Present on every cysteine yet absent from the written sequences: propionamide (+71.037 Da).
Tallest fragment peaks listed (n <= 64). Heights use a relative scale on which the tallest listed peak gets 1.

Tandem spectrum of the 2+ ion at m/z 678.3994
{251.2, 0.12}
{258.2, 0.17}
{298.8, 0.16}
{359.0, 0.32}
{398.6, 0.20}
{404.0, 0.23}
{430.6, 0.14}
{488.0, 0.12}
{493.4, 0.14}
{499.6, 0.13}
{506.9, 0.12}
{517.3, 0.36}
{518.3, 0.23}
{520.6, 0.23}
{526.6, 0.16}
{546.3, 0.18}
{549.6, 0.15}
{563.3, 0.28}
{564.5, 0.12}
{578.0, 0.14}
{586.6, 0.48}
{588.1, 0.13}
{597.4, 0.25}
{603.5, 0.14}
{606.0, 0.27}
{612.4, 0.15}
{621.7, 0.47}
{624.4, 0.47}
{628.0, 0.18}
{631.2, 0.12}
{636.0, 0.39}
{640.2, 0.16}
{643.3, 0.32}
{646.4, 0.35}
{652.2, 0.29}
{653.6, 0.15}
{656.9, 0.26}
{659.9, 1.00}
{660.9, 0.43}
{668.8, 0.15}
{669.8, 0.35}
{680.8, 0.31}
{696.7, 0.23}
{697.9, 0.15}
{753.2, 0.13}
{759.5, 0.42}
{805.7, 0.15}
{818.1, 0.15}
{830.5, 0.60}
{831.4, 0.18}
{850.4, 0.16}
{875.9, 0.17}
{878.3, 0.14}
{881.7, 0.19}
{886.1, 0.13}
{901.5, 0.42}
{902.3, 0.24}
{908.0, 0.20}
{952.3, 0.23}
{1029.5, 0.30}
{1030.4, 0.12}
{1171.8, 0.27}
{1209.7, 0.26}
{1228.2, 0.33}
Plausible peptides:
1. LAAAQAALEIKEK (confidence 99%)
Elemental formula: C60H106N16O19
Calculated monoisotopic mass: 1354.7820 Da
Mass error: +1.6 ppm
Matched intensity: 32%
Cleavages seen: 9 of 12
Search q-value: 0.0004
Species: Eubacterium maltosivorans
Observed mass: 1354.784 Da
Stretches of unproven order: I10-E12
Fragment annotation: 830.5 y7, 586.6 y11 2+, 621.7 y12 2+, 901.5 y8, 759.5 y6, 517.3 y4, 669.8 precursor-H2O 2+, 646.4 y5, 1029.5 y9, 1209.7 b12, 597.4 b7, 902.3 y8 isotope, 831.4 y7 isotope, 258.2 y2-H2O, 1030.4 y9 isotope

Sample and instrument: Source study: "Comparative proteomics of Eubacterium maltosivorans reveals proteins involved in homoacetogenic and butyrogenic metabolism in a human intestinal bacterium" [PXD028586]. In terms of species, the sample is from Eubacterium maltosivorans. The sample: material: cells; time: late exponential phase. Protease for the digest: trypsin. Recorded with CID fragmentation (instrument: LTQ Orbitrap). Fragment tolerance: 0.5 m/z.